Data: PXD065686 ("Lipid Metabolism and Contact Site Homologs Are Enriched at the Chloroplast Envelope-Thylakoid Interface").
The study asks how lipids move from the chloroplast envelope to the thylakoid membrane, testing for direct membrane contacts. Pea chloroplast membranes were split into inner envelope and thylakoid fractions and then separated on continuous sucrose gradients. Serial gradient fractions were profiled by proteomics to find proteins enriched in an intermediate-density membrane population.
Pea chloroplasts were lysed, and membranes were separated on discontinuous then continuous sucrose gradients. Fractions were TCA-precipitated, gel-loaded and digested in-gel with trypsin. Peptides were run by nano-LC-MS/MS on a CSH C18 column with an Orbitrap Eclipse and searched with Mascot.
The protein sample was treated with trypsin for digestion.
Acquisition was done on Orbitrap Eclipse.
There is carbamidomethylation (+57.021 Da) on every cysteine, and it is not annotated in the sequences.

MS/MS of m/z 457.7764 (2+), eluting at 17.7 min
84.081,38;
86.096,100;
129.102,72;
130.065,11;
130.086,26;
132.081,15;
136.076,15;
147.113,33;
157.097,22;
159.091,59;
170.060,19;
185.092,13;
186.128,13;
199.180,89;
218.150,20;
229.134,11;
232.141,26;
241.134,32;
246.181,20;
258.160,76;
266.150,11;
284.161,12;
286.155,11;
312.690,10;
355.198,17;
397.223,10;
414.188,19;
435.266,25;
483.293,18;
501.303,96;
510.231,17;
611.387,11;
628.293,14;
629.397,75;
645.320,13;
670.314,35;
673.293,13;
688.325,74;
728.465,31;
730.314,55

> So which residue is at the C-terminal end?
Lysine (K)

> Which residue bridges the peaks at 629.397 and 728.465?
Spacing 99.068 -> valine (V), residue mass 99.068.

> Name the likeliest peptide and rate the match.
WVKPSVAK
How sure: confident, 99%

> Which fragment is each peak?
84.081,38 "immonium K-NH3";
86.096,100 "unassigned";
129.102,72 "y1-H2O";
130.065,11 "unassigned";
130.086,26 "y1-NH3";
132.081,15 "unassigned";
136.076,15 "unassigned";
147.113,33 "y1";
157.097,22 "unassigned";
159.091,59 "immonium W";
170.060,19 "unassigned";
185.092,13 "unassigned";
186.128,13 "unassigned";
199.180,89 "unassigned";
218.150,20 "y2";
229.134,11 "unassigned";
232.141,26 "unassigned";
241.134,32 "unassigned";
246.181,20 "unassigned";
258.160,76 "a2";
266.150,11 "int. PSV-H2O";
284.161,12 "int. PSV";
286.155,11 "b2";
312.690,10 "unassigned";
355.198,17 "int. PSVA";
397.223,10 "b3-NH3";
414.188,19 "unassigned";
435.266,25 "unassigned";
483.293,18 "y5-H2O";
501.303,96 "y5";
510.231,17 "unassigned";
611.387,11 "y6-H2O";
628.293,14 "unassigned";
629.397,75 "y6";
645.320,13 "unassigned";
670.314,35 "unassigned";
673.293,13 "unassigned";
688.325,74 "unassigned";
728.465,31 "y7";
730.314,55 "unassigned"